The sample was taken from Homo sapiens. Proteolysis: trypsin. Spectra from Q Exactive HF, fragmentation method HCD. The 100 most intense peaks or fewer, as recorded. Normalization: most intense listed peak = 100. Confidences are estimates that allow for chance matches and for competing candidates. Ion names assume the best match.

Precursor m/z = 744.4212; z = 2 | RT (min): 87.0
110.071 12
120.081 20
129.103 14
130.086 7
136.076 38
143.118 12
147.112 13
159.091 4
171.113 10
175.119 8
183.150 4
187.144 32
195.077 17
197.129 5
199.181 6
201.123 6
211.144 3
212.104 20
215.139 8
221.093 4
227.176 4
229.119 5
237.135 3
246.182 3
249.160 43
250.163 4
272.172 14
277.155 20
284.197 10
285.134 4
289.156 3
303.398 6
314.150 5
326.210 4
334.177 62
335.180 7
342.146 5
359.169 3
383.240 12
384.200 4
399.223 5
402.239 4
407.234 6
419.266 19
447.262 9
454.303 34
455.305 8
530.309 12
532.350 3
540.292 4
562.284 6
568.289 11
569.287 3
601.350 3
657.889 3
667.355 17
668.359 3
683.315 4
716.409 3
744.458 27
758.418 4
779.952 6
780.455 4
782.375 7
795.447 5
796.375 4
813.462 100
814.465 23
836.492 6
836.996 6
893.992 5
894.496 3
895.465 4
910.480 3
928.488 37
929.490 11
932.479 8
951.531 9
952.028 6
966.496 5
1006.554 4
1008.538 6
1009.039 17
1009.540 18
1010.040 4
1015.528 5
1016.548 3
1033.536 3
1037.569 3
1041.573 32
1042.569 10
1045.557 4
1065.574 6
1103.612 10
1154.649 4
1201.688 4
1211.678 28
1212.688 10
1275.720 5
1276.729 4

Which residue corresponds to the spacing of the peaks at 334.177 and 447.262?
They sit 113.085 apart, and that matches leucine or isoleucine (L/I) (residue mass 113.084).

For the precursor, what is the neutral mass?
In daltons, 1486.828, from (m/z − 1.00728) × 2.

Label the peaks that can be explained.
ion	m/z
y1	147.112
y2	246.182
y3	383.240
y4	530.309
y6	716.409
y7	813.462
y7++	407.234
y8	928.488
y9	1041.573
y10	1154.649
y11	1211.678
b2	277.155
b3	334.177
b4	447.262
y1-H2O	129.103
y1-NH3	130.086
y7-H2O	795.447
y8-H2O	910.480
a2	249.160
a4	419.266
GL-CO internal	143.118
GL internal	171.113
LL-CO internal	199.181
LD-CO internal	201.123
YG internal	221.093
LL internal	227.176
LD internal	229.119
HV internal	237.135
GLL internal	284.197
FH internal	285.134
GLLD internal	399.223
PSVFH internal	568.289
PSVFHV internal	667.355
immonium H	110.071
immonium F	120.081
immonium Y	136.076
a2 13C	250.163
b3 13C	335.180
PSVFHV internal 13C	668.359
y7 13C	814.465
y8 13C	929.490
y9 13C	1042.569
y11 13C	1212.688

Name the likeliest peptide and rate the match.
LYGLLDPSVFHVK [99%]

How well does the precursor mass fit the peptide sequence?
From the calculated m/z, 744.4165, an error of +6.3 ppm follows.